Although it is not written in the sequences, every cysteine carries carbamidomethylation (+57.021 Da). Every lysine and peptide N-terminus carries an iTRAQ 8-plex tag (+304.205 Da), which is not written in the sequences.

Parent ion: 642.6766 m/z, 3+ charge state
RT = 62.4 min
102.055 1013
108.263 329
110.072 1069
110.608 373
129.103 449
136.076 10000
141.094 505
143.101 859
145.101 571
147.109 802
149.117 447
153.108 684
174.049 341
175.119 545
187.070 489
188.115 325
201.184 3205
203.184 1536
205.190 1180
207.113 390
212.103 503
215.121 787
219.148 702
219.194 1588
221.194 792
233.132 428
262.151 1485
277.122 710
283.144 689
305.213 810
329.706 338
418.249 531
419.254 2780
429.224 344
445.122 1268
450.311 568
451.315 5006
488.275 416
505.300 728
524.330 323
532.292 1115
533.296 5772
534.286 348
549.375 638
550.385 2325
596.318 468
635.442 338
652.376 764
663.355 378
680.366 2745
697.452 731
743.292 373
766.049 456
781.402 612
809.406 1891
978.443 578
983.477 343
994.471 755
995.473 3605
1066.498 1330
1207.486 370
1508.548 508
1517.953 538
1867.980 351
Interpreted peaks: 451.315 is y1; 550.385 is y2; 697.452 is y3; 419.254 is b1; 533.296 is b2; 680.366 is b3; 809.406 is b4; 995.473 is b6; 1066.498 is b7; 978.443 is b6-NH3; 505.300 is a2; 652.376 is a3; 781.402 is a4; 187.070 is int(AD); 277.122 is int(FE); 102.055 is immonium E; 136.076 is immonium Y; 305.213 is whole tag
Candidates, best first: {"NNFEADAYFVK": "99%"}
Error: -3.4 ppm
Cleavages seen: 9 of 10
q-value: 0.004
Protein: T-cell immunomodulatory protein (Itfg1, Q8R4E1)
Neutral mass: 1925.008 Da

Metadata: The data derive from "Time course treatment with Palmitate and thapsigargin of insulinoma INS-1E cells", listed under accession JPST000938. The specimen is from Rattus rattus. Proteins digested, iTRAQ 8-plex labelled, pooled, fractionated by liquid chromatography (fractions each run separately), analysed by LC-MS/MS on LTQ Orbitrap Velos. Experimental condition: material: INS-1E insulinoma cells; strain: INS-1E. The proteins were cleaved with trypsin. Spectra from LTQ Orbitrap Velos, fragmentation method HCD.